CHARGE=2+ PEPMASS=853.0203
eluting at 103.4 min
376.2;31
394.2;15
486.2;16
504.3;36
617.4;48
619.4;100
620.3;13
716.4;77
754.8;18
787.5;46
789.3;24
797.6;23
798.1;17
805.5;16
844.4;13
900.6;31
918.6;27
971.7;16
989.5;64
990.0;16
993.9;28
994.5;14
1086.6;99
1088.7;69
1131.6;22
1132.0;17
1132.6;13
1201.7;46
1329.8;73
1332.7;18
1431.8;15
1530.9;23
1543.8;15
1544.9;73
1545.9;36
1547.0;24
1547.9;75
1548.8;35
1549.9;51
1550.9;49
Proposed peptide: [+304.2071]-AQLVALADFVVVR 99%
Calculated mass: 1704.0259 Da
Precursor error: +0.1 ppm
Bond coverage: 11 of 12
Precursor neutral mass: 1704.026 Da
Fragment assignments:
| m/z | ion |
|---|---|
| 376.2 | b1 |
| 394.2 | y7-H2O++ |
| 486.2 | b2-H2O |
| 504.3 | b2 |
| 617.4 | b3 |
| 619.4 | y5 |
| 620.3 | y5 isotope |
| 716.4 | b4 |
| 787.5 | b5 |
| 805.5 | y7 |
| 900.6 | b6 |
| 918.6 | y8 |
| 971.7 | b7 |
| 989.5 | y9 |
| 1086.6 | b8 |
| 1088.7 | y10 |
| 1201.7 | y11 |
| 1329.8 | y12 |
| 1332.7 | b10 |
| 1431.8 | b11 |
| 1530.9 | b12 |

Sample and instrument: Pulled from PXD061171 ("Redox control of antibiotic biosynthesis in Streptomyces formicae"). The sample was obtained from Streptomyces formicae. Sample conditions: material: whole-cell biomass; medium: SFM agar; time: 5 days growth. Protease used: trypsin. Instrument: Orbitrap Eclipse; fragmentation: CID. Fragment m/z values are accurate only to about 0.5.